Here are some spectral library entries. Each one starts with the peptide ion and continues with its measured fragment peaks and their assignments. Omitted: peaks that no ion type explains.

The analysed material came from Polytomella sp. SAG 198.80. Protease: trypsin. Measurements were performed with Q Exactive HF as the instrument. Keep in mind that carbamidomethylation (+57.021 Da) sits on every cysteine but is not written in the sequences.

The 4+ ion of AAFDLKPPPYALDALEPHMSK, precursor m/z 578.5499
BEGIN PEAKS
115.087 : 4 "a2";
120.081 : 13 "F immonium";
129.102 : 8 "y1-H2O";
136.075 : 3 "Y immonium";
147.112 : 5 "y1";
300.154 : 10 "y5 2+";
314.170 : 5 "int ALE";
365.183 : 11 "y3";
420.732 : 5 "b8 2+";
453.192 : 3 "int PHMS";
455.231 : 7 "int PPPY";
502.243 : 9 "y4";
526.264 : 12 "int PPPYA";
542.286 : 3 "b10-NH3 2+";
560.272 : 4 "int PYALD";
581.288 : 7 "y5-H2O";
599.295 : 100 "y5";
657.325 : 6 "int PPYALD";
710.323 : 16 "y6-H2O";
728.346 : 25 "y6";
784.892 : 20 "y14 2+";
833.414 : 13 "y15 2+";
841.421 : 28 "y7";
1027.489 : 64 "y9";
1140.574 : 20 "y10"
END PEAKS
Confidence: confident, 99%

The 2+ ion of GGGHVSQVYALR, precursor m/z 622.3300
BEGIN PEAKS
110.072 : 2 "H immonium";
175.119 : 2 "y1";
281.135 : 9 "a4";
309.133 : 12 "b4";
359.238 : 1 "y3";
380.204 : 10 "a5";
408.199 : 7 "b5";
477.222 : 1 "b6-H2O";
495.228 : 1 "b6";
522.304 : 5 "y4";
536.798 : 2 "y9 2+";
722.353 : 3 "b8";
732.404 : 1 "y6-NH3";
749.429 : 8 "y6";
836.461 : 100 "y7";
918.509 : 4 "y8-NH3";
935.530 : 62 "y8"
END PEAKS
Confidence: confident, 99%

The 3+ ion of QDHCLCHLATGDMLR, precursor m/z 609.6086
BEGIN PEAKS
110.072 : 9 "H immonium";
175.119 : 5 "y1";
185.129 : 3 "int LA";
223.156 : 3 "int HL-CO";
251.151 : 4 "int HL";
364.123 : 3 "b3-NH3";
419.244 : 13 "y3";
467.672 : 7 "b7-NH3 2+";
476.181 : 4 "b7 2+";
507.265 : 4 "y9 2+";
524.153 : 7 "b4-NH3";
574.268 : 2 "y5-NH3";
591.291 : 14 "y5";
637.240 : 10 "b5-NH3";
654.266 : 3 "b5";
692.340 : 38 "y6";
696.274 : 4 "b12-NH3 2+";
763.376 : 100 "y7";
797.270 : 18 "b6-NH3";
814.296 : 8 "b6";
876.462 : 46 "y8";
1173.551 : 9 "y10"
END PEAKS
Confidence: confident, 99%